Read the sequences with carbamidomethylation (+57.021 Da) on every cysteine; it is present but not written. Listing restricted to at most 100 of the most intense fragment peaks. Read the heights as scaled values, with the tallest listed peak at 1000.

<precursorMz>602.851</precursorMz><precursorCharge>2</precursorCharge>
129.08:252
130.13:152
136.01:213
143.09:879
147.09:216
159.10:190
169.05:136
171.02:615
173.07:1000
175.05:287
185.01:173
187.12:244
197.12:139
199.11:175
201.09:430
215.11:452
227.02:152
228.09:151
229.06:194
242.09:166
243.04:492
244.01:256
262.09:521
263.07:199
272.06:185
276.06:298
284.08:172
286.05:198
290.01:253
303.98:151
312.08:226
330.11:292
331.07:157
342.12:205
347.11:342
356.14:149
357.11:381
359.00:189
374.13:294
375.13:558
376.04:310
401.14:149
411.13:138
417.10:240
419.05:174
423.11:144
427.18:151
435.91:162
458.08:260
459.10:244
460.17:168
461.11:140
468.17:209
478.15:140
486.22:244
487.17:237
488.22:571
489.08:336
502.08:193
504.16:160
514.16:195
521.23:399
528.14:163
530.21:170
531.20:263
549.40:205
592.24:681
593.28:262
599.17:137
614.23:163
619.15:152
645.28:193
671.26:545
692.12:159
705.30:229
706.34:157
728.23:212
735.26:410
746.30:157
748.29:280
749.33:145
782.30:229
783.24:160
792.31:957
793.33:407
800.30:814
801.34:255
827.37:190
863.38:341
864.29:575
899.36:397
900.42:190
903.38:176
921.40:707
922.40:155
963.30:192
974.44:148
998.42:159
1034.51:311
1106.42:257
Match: AVLESIAFQVK
Conf.: firm
Chemical formula: C56H93N13O16
Calculated mass: 1203.6863 Da
Share of listed intensity explained: 25%
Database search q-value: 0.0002
Measured neutral mass: 1203.687 Da
Order not fixed by the main ion series: A1-V2, Q9-V10
Peaks accounted for:
a2	143.09
y1	147.09
b2	171.02
y2-NH3	229.06
b3	284.08
y3-H2O	356.14
y3	374.13
y4-NH3	504.16
y4	521.23
y5	592.24
y5 isotope	593.28
y6	705.30
y7	792.31
y7 isotope	793.33
y8-H2O	903.38
y8	921.40
y8 isotope	922.40
y9	1034.51

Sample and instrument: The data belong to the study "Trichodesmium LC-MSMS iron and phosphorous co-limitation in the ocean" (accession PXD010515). Biological source: Trichodesmium erythraeum IMS101. Sample conditions: strain: IMS101. Digestion: trypsin. Measurements were performed with Orbitrap Fusion as the instrument. Fragment tolerance: 0.5 m/z.